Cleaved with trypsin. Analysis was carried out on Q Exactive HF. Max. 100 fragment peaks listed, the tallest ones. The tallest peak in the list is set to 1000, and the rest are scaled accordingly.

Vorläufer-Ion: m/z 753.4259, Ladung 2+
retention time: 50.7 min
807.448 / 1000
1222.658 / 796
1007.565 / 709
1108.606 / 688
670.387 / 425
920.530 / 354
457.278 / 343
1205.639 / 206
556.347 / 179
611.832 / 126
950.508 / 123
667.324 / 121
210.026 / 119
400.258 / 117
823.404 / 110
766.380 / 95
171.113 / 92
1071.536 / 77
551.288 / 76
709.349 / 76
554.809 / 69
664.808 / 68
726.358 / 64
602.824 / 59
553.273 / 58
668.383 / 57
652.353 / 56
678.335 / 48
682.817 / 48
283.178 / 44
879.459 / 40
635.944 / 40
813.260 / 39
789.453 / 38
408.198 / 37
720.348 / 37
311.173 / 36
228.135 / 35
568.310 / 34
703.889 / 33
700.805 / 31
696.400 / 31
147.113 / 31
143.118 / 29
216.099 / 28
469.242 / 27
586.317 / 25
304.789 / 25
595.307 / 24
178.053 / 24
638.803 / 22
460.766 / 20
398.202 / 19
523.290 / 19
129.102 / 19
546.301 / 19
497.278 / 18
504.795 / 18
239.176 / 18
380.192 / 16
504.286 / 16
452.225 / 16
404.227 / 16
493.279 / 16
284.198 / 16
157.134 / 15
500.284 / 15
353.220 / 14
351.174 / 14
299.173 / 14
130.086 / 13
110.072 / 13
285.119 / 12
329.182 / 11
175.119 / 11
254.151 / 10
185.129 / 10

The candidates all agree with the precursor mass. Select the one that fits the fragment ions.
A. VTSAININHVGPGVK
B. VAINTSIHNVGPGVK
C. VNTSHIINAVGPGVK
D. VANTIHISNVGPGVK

Answer B: VAINTSIHNVGPGVK. b and y ions that find a matching peak: 11 for A, 21 for B, 8 for C and 11 for D.

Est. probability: 99%
Peak annotations:
- y(1)+ +K, 147.113
- y(4)+ +PGV, 400.258
- y(5)+ +G, 457.278
- y(6)+ +V, 556.347
- y(7)+ +N, 670.387
- y(8)+ +H, 807.448
- y(8)++, 404.227
- y(9)+ +I, 920.530
- y(9)++, 460.766
- y(10)+ +S, 1007.565
- y(10)++, 504.286
- y(11)+ +T, 1108.606
- y(11)++, 554.809
- y(12)+ +N, 1222.658
- y(12)++, 611.832
- y(13)++ +I, 668.383
- y(14)++ +A, 703.889
- b(2)+ +VA, 171.113
- b(3)+ +I, 284.198
- b(6)+ +NTS, 586.317
- b(9)+ +IHN, 950.508
- y(1)-H2O+, 129.102
- y(1)-NH3+, 130.086
- y(11)-NH3++, 546.301
- y(12)-NH3+, 1205.639
- y(12)-H2O++, 602.824
- b(6)-H2O+, 568.310
- a(2)+, 143.118
- AI-CO internal, 157.134
- AI internal, 185.129
- NT internal, 216.099
- IN internal, 228.135
- VGP internal, 254.151
- AIN internal, 299.173
- VGPG internal, 311.173
- INT internal, 329.182
- HNVG internal, 408.198
- SIHN internal, 452.225
- immonium H, 110.072